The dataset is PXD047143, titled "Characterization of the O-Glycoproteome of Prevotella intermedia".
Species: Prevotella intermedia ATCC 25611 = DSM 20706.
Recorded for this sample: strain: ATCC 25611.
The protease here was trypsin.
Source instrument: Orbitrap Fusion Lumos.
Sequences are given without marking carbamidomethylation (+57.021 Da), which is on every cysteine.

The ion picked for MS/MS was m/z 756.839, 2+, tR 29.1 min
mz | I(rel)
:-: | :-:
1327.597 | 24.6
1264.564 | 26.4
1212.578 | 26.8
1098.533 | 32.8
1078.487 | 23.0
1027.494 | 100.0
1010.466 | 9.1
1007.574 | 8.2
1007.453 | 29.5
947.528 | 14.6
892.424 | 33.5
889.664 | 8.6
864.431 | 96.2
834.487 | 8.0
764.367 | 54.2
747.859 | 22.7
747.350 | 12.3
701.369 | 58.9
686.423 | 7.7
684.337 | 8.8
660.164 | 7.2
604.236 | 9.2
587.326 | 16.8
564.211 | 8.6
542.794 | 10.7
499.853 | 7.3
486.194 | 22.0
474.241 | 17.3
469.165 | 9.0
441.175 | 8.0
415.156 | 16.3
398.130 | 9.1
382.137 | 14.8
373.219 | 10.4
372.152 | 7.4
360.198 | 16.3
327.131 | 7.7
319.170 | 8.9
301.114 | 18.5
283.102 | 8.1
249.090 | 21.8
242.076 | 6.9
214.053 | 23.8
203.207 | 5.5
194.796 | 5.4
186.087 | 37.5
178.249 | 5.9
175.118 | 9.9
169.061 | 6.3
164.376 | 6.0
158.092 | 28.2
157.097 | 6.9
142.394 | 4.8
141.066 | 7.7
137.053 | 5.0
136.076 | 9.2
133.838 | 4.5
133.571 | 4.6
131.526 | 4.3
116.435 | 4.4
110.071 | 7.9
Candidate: NADNAYYNLNGQR, 0.90
Modified residues: none
Calculated mass: 1511.6753 Da
Explained intensity: 57%
Neutral mass: 1511.663 Da
Order not fixed by the main ion series: N1-A2, G11-Q12
Ions assigned:
* 136.08 = Imm-Y
* 158.09 = a2+
* 169.06 = b2-NH3+
* 175.12 = y1+
* 186.09 = b2+
* 283.10 = b3-H2O+
* 301.11 = b3+
* 327.13 = internal-YY
* 360.20 = y3+
* 372.15 = internal-ADNA
* 398.13 = b4-NH3+
* 415.16 = b4+
* 441.18 = internal-YYN
* 469.17 = b5-NH3+
* 474.24 = y4+
* 486.19 = b5+
* 587.33 = y5+
* 684.34 = y6-NH3+
* 701.37 = y6+
* 864.43 = y7+
* 1010.47 = y8-NH3+
* 1027.49 = y8+
* 1098.53 = y9+
* 1212.58 = y10+
* 1327.60 = y11+